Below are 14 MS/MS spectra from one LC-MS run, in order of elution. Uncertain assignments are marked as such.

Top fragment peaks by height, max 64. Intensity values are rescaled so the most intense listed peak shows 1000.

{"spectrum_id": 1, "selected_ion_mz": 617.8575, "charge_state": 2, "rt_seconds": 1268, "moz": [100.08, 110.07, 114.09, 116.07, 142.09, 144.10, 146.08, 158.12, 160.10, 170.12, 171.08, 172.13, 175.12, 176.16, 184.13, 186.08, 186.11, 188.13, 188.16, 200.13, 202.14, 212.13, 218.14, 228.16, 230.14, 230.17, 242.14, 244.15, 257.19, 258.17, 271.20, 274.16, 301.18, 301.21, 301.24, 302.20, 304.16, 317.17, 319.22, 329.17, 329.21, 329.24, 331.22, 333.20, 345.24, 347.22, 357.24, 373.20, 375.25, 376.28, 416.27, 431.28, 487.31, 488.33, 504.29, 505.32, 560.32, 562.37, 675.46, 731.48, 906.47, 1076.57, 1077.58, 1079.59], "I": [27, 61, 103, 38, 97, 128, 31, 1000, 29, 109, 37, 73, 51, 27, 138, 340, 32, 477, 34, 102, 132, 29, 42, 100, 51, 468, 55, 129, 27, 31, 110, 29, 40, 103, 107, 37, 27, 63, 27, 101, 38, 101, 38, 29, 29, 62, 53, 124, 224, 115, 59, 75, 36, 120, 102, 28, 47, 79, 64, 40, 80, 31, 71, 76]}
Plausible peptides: {"[+229.1629]-VSAQ[+0.9840]NEK[+229.1629]": 0.30, "[+229.1629]-VSAQN[+0.9840]EK[+229.1629]": 0.25}
Assigned peaks (first sequence):
ion	m/z
cleaved tag	230.17
a1	301.24
b1	329.24
y1	376.28
b2	416.27
b3	487.31
y2	505.32
y6	906.47

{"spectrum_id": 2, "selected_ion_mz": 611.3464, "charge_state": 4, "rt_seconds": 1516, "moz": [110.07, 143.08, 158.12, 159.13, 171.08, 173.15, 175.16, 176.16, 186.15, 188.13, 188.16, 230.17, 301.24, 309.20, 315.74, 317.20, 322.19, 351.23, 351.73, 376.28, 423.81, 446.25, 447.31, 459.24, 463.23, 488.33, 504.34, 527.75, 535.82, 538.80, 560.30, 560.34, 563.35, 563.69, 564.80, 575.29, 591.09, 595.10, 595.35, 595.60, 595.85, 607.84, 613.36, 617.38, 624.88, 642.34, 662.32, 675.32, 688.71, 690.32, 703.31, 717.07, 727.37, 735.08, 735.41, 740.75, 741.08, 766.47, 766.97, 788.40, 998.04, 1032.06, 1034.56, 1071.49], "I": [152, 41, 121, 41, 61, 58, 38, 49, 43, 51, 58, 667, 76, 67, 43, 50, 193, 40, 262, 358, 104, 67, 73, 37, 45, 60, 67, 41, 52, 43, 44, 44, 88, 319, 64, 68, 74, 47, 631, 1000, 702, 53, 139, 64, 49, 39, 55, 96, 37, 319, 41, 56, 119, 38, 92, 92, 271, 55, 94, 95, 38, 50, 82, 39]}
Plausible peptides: not identified

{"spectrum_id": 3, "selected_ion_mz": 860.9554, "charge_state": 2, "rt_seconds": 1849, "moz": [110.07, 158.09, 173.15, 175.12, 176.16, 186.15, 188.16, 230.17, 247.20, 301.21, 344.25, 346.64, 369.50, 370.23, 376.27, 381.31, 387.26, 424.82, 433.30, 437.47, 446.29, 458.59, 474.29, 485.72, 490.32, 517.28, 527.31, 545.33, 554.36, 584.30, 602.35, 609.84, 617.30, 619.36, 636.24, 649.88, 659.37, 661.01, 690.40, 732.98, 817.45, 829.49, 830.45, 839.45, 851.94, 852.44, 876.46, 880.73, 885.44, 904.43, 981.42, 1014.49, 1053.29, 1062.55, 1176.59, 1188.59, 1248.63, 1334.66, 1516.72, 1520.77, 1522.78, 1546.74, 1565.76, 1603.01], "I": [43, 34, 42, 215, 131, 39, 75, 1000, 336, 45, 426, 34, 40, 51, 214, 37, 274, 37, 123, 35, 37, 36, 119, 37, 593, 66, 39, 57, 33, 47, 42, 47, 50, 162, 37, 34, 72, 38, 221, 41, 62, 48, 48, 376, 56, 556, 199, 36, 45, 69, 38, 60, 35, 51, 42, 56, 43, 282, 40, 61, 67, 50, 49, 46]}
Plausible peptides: {"[+229.1629]-R[+0.9840]SAGGWGEAEGGK[+229.1629]": 0.90}
Assigned peaks:
ion	m/z
cleaved tag	230.17
y1	376.27
b1	387.26
y2	433.30
a2	446.29
b2	474.29
y3	490.32
b3	545.33
b4	602.35
y4	619.36
b5	659.37
y5	690.40
parent-NH3 2+	852.44
y7	876.46
b7-NH3	885.44
b8-NH3	1014.49
y8	1062.55
y10	1176.59
y12	1334.66

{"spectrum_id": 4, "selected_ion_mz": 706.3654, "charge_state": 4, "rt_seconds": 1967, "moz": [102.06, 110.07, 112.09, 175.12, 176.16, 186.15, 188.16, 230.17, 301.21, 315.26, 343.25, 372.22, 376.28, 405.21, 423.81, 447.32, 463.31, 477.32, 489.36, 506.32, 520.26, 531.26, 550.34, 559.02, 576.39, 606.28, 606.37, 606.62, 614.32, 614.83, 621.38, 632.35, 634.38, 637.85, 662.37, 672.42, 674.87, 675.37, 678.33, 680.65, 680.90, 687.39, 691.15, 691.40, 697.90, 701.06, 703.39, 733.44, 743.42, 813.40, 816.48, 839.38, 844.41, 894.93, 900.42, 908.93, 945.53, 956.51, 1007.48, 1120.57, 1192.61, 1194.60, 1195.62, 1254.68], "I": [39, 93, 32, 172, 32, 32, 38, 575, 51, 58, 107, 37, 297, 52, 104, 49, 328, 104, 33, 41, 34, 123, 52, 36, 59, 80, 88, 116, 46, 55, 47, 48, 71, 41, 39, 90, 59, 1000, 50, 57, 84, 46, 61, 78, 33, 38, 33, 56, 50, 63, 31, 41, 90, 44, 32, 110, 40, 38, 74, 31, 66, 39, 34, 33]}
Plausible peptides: {"[+229.1629]-RQAQQDRDEMAEEVASGNLSK[+229.1629] as its M+2 isotope": 0.90}
Assigned peaks:
ion	m/z
Imm-E	102.06
Imm-R-NH3	112.09
cleaved tag	230.17
y1	376.28
y2	463.31
b11 3+	520.26
y3	576.39
b13 3+	606.28
b13 3+ 13C	606.62
b8 2+	614.32
b8 2+ 13C	614.83
y4-H2O	672.42
y6-H2O	816.48
b12 2+	844.41
b13-NH3 2+	900.42
b13 2+	908.93
b6	956.51

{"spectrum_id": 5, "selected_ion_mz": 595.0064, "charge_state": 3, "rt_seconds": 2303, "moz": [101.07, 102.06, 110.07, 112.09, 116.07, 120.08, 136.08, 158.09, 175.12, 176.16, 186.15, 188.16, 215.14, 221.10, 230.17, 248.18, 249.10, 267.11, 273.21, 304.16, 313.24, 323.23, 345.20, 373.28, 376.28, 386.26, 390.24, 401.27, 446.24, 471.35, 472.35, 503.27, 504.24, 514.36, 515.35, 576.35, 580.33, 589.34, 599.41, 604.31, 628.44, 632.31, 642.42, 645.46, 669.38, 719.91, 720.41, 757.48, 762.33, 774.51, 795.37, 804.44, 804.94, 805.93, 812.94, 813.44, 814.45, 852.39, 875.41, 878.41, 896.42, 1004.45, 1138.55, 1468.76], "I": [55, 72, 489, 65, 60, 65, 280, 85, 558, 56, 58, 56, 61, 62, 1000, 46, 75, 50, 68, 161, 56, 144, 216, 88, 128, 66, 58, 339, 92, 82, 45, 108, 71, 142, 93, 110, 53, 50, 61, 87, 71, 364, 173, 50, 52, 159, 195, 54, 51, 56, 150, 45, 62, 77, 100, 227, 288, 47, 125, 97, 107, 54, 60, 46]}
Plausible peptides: {"[+229.1629]-VSLAEEIEK[+229.1629]LR plus a calcium ion in place of two protons (+37.947 Da), site not determined": 0.30}
Assigned peaks:
ion	m/z
Imm-E	102.06
Imm-R-NH3	112.09
y1-NH3	158.09
y1	175.12
cleaved tag	230.17
y3 2+	323.23
parent-NH3 3+	589.34
y3-NH3	628.44
y3	645.46
y4-NH3	757.48
y4	774.51
b6-H2O	878.41
b6	896.42
b8	1138.55

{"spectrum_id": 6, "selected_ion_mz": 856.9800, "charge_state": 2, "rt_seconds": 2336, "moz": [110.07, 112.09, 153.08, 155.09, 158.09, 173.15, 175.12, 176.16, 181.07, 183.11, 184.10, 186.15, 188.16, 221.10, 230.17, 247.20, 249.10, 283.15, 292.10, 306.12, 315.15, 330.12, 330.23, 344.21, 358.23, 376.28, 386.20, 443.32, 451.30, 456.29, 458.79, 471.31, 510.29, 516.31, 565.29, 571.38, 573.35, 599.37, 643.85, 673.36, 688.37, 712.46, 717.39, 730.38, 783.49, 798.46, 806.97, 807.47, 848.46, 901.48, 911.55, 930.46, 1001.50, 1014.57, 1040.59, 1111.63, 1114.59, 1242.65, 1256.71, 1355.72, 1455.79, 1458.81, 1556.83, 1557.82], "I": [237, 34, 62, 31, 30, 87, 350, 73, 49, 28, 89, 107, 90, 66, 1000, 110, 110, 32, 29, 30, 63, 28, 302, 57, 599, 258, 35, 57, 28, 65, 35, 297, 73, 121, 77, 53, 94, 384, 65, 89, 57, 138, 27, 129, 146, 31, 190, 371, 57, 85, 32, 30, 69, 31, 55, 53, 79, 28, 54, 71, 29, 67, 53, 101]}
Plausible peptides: {"[+229.1629]-QLQLAQEAAQK[+100.0160]R": 0.90}
Assigned peaks:
ion	m/z
Imm-R-NH3	112.09
y1-NH3	158.09
y1	175.12
cleaved tag	230.17
a1	330.23
b1	358.23
y2-NH3	386.20
a2	443.32
b2	471.31
a3	571.38
b3	599.37
y5	673.36
b4	712.46
b5	783.49
parent-NH3 2+	848.46
b6	911.55
y7	930.46
y8	1001.50
b7	1040.59
b8	1111.63
y9	1114.59
y10	1242.65

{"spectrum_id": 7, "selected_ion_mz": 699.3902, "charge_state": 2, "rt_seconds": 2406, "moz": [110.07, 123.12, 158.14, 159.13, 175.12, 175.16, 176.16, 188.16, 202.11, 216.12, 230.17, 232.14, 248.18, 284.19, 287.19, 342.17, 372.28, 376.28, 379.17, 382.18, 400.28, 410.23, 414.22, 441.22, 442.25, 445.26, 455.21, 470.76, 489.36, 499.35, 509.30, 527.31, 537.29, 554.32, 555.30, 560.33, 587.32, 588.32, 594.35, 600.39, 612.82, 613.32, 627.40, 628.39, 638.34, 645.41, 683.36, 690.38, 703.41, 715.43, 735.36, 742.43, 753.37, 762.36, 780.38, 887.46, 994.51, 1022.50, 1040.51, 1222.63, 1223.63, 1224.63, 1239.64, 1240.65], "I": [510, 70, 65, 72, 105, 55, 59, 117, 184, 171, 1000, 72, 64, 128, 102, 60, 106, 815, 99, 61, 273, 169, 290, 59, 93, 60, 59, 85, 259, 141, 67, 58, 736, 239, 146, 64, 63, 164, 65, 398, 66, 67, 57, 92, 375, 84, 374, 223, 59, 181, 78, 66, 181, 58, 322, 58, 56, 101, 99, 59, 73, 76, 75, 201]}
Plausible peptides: {"[+229.1629]-GLVENELK[+229.1629] with a calcium ion in place of two protons (+37.947 Da); the site is not settled": 0.90}
Assigned peaks:
ion	m/z
cleaved tag	230.17
b1	287.19
a2	372.28
y1	376.28
b2	400.28
y5-H2O 2+	441.22
y2	489.36
b3	499.35
y3-H2O	600.39
parent-H2O 2+	690.38
b5-H2O	762.36
b5	780.38
a7	994.51
b7	1022.50

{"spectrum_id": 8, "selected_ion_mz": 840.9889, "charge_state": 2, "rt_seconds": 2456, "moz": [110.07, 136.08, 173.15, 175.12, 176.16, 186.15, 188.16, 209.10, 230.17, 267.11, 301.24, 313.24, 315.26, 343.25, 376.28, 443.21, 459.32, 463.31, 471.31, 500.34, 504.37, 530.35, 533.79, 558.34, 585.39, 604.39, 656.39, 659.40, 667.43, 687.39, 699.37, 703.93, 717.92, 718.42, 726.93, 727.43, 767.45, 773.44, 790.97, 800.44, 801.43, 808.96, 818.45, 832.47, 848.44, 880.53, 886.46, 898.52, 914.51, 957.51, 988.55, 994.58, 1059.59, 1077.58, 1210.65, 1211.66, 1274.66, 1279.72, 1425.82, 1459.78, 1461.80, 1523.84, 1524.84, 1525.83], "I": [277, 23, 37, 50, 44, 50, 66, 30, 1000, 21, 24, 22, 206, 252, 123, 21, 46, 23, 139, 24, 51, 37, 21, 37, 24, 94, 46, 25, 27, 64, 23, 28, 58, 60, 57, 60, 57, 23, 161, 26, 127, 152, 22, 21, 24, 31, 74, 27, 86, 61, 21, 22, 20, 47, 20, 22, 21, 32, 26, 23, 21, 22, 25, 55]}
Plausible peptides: {"[+229.1629]-LQSENLYK[+100.0160]K[+229.1629]": 0.90}
Assigned peaks:
ion	m/z
Imm-Y	136.08
cleaved tag	230.17
a1	315.26
b1	343.25
y1	376.28
b2	471.31
a3	530.35
b3	558.34
y2	604.39
a4	659.40
b4	687.39
y3	767.45
a5	773.44
b5	801.43
parent-NH3 2+	832.47
y4	880.53
b6	914.51
y5	994.58
b7	1077.58
y7	1210.65
y7 13C	1211.66

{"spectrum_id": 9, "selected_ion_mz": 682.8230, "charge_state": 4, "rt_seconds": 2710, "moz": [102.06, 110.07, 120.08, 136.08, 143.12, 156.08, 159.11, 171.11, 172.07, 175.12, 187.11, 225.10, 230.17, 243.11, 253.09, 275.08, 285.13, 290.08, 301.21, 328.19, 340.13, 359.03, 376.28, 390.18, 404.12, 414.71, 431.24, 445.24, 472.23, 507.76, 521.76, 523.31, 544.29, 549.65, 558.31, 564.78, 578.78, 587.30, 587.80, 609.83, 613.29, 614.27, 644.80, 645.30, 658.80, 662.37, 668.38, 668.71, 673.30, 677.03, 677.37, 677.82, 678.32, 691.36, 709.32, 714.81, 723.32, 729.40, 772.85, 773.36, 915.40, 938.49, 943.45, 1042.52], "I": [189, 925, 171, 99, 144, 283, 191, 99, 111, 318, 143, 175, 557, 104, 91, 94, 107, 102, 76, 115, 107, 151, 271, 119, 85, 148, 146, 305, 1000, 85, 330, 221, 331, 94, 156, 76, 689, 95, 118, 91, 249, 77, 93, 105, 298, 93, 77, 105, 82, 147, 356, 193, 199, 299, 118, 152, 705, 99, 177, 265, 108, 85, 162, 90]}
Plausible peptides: {"[+229.1629]-ANEFHDVNC[+57.0215]EVVAVSVDSHFSH": 0.99}
Assigned peaks:
ion	m/z
Imm-E	102.06
Imm-H	110.07
Imm-F	120.08
int. VA-CO	143.12
y1	156.08
int. VS-CO	159.11
int. VA	171.11
int. VS	187.11
y2-H2O	225.10
cleaved tag	230.17
y2	243.11
int. HD	253.09
int. NC[+57.0215]	275.08
int. FH	285.13
int. C[+57.0215]E	290.08
b1	301.21
int. EVV	328.19
int. DSH	340.13
y3	390.18
int. NC[+57.0215]E	404.12
b5 2+	414.71
b6 2+	472.23
b7 2+	521.76
b3	544.29
b8 2+	578.78
y5	614.27
b9 2+	658.80
parent-H2O 4+	678.32
b4	691.36
b10-NH3 2+	714.81
b10 2+	723.32
b11 2+	772.85
b11 2+ 13C	773.36
y8	915.40
b6	943.45
b7	1042.52

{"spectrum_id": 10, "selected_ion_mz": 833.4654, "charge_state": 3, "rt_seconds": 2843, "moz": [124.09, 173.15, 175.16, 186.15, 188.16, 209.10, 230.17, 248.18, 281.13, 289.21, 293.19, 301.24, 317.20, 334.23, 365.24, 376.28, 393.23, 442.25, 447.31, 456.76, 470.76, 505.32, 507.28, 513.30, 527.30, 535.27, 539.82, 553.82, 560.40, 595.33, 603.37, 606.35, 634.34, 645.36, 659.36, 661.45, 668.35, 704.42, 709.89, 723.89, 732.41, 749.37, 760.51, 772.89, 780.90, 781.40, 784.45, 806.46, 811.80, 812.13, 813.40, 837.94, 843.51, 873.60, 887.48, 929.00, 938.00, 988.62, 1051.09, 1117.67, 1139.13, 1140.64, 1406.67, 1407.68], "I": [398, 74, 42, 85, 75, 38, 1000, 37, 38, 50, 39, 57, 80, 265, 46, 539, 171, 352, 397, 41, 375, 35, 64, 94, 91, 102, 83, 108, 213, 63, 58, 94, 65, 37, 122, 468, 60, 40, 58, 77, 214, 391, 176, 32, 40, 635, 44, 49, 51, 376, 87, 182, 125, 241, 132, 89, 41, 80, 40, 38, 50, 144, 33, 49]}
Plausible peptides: {"[+229.1629]-SW[+31.9898]VDK[+229.1629]M[+15.9949]QEDLVTLAK[+229.1629]": 0.90}
Assigned peaks:
ion	m/z
cleaved tag	230.17
a1	289.21
b1	317.20
y1	376.28
y2	447.31
a2	507.28
b2	535.27
b5 2+	553.82
y3	560.40
a3	606.35
b3	634.34
y4	661.45
b4	749.37
y5	760.51
parent-CH4SO 3+	812.13
b9 2+	813.40
y6	873.60
y7	988.62
y8	1117.67

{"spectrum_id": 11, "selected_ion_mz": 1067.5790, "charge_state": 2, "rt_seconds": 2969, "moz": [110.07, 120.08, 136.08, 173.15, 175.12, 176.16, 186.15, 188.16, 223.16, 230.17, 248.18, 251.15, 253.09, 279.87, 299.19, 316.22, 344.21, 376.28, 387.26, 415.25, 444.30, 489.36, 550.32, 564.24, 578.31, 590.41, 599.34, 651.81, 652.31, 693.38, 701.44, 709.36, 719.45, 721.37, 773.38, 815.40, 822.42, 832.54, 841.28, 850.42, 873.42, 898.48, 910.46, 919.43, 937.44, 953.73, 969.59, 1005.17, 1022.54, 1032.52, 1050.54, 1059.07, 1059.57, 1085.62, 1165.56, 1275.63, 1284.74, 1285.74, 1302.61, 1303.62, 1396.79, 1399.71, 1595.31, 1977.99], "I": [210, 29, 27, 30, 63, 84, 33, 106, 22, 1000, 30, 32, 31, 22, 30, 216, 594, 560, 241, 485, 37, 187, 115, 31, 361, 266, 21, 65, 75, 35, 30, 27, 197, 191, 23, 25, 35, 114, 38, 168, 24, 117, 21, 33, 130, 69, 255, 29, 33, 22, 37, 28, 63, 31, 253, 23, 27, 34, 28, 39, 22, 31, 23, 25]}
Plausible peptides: {"[+229.1629]-NAYE[+14.0157]ESLDHLETLK[+229.1629]": 0.90}
Assigned peaks:
ion	m/z
Imm-H	110.07
Imm-Y	136.08
int. HL-CO	223.16
cleaved tag	230.17
int. HL	251.15
int. DH	253.09
a1	316.22
b1	344.21
y1	376.28
a2	387.26
b2	415.25
y2	489.36
a3	550.32
b3	578.31
y3	590.41
b9 2+	651.81
b9 2+ 13C	652.31
a4	693.38
y4-H2O	701.44
y4	719.45
b4	721.37
a5	822.42
y5	832.54
b5	850.42
b6-H2O	919.43
b6	937.44
y6	969.59
a7	1022.54
b7-H2O	1032.52
b7	1050.54
parent-NH3 2+	1059.07
parent-NH3 2+ 13C	1059.57
b8	1165.56
y9	1284.74
y9 13C	1285.74
b9	1302.61
b9 13C	1303.62

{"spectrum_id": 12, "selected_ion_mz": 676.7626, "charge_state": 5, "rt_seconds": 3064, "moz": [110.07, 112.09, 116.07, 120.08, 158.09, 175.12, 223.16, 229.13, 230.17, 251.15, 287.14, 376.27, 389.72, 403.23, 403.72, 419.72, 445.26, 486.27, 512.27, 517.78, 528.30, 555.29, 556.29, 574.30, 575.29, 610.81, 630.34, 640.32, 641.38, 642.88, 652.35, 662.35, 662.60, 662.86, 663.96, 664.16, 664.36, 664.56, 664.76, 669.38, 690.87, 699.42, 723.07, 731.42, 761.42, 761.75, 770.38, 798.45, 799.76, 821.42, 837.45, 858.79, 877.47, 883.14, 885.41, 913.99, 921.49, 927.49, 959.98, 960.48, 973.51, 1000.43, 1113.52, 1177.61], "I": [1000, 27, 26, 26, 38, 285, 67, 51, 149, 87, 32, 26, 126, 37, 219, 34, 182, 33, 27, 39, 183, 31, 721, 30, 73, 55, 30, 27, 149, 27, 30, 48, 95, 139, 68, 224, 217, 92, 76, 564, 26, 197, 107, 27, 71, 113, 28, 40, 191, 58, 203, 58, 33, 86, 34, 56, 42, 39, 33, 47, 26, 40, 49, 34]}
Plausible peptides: {"[+229.1629]-D[-18.0106]TQLHLDDALRGQEDLK[+229.1629]EQLAM[+15.9949]VER": 0.35, "[+229.1629]-DT[-18.0106]QLHLDDALRGQEDLK[+229.1629]EQLAM[+15.9949]VER": 0.05}
Assigned peaks (first sequence):
ion	m/z
Imm-H	110.07
Imm-R-NH3	112.09
y1-NH3	158.09
y1	175.12
int. LH-CO	223.16
cleaved tag	230.17
int. LH	251.15
y2-NH3	287.14
y3	403.23
b5 2+	403.72
y4-CH4SO	486.27
b7 2+	517.78
a3	528.30
b3	556.29
b8 2+	575.29
b9 2+	610.81
b15 3+	640.32
a4	641.38
b4-NH3	652.35
parent-CH4SO 5+	663.96
parent-CH4SO 5+ 13C	664.16
parent-CH4SO 5+ 13C2	664.36
parent-CH4SO 5+ 13C3	664.56
b4	669.38
y10-CH4SO 2+	699.42
y10 2+	731.42
y7-CH4SO	798.45
y20 3+	858.79
y8-CH4SO	927.49
b15 2+	959.98
b15 2+ 13C	960.48

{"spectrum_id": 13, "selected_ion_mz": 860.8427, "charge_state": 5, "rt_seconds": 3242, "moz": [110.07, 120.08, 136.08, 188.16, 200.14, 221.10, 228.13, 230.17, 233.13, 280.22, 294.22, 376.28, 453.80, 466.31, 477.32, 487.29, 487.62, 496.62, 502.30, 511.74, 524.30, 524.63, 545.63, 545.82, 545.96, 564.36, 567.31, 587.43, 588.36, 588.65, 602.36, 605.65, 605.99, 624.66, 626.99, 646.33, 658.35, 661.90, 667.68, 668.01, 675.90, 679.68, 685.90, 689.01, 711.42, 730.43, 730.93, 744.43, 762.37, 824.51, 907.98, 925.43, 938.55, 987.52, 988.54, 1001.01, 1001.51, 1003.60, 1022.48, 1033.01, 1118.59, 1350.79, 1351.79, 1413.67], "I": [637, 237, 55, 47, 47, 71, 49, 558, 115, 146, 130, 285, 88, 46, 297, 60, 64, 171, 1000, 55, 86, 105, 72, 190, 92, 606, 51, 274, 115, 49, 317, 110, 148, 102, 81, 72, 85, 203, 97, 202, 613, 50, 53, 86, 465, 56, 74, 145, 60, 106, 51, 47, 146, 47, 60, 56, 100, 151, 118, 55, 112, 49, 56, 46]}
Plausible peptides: {"[+229.1629]-K[+229.1629]PFGN[+0.9840]SLFHM[+15.9949]EDGEPYC[+57.0215]EK[+229.1629]DYINLFSTK[+229.1629]": 0.95}
Assigned peaks:
ion	m/z
Imm-H	110.07
Imm-F	120.08
Imm-Y	136.08
int. IN-CO	200.14
int. IN	228.13
cleaved tag	230.17
b1 2+	294.22
y1	376.28
y2	477.32
b9 3+	496.62
b5 2+	502.30
b10 3+	545.63
b6 2+	545.82
b10 3+ 13C	545.96
y3	564.36
b1	587.43
b11 3+	588.65
b7 2+	602.36
b12 3+	626.99
b8 2+	675.90
b14 3+	689.01
y4	711.42
b9 2+	744.43
int. C[+57.0215]EK[+229.1629]D	762.37
y5	824.51
y6	938.55
y12 2+	988.54
b5	1003.60
int. PYC[+57.0215]EK[+229.1629]D	1022.48
b14 2+	1033.01
y14 2+	1118.59
b8	1350.79
b8 13C	1351.79

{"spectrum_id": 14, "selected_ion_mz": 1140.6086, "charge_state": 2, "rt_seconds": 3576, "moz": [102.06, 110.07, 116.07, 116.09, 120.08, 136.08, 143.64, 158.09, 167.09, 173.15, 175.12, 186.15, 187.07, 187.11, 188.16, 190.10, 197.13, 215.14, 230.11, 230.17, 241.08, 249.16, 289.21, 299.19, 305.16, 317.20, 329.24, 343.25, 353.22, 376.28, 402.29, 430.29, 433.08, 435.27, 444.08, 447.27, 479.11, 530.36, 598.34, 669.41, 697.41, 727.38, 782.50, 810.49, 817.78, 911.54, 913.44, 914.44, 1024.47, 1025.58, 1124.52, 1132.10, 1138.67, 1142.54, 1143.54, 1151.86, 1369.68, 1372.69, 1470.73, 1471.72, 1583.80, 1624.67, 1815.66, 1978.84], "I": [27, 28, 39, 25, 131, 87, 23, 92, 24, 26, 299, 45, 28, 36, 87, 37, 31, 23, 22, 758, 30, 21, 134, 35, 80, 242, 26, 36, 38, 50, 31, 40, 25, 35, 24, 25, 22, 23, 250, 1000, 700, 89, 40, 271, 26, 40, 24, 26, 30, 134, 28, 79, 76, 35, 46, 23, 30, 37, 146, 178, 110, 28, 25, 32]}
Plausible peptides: {"[+229.1629]-SLD[-18.0106]AVITNLTQGEEYLFR": 0.85}
Assigned peaks:
ion	m/z
Imm-E	102.06
Imm-F	120.08
Imm-Y	136.08
y1-NH3	158.09
y1	175.12
int. GE	187.07
int. IT-H2O	197.13
int. IT	215.14
int. TQ	230.11
cleaved tag	230.17
a1	289.21
y2-NH3	305.16
b1	317.20
a2	402.29
b2	430.29
y3	435.27
b4	598.34
a5	669.41
b5	697.41
y5	727.38
a6	782.50
b6	810.49
b7	911.54
y7	913.44
y7 13C	914.44
y8-NH3	1024.47
b8	1025.58
parent-NH3 2+	1132.10
b9	1138.67
y9	1142.54
y9 13C	1143.54
y11	1369.68
y12	1470.73
y12 13C	1471.72
y13	1583.80

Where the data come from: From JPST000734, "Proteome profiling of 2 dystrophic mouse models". Species: Mus musculus. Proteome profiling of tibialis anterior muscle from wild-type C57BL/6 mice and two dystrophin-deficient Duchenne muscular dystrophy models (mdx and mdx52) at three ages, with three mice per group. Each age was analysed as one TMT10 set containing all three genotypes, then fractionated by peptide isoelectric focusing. The sample: strain: C57BL/6 background; material: tibialis anterior muscle; health: mixed: healthy and Duchenne muscular dystrophy models; time: 16 weeks of age; multiplexed genotypes: wild type, mdx, mdx52 (3 mice each); fraction: IEF fraction 56. The protease used was trypsin. The spectra come from Q Exactive, and fragmentation was by HCD.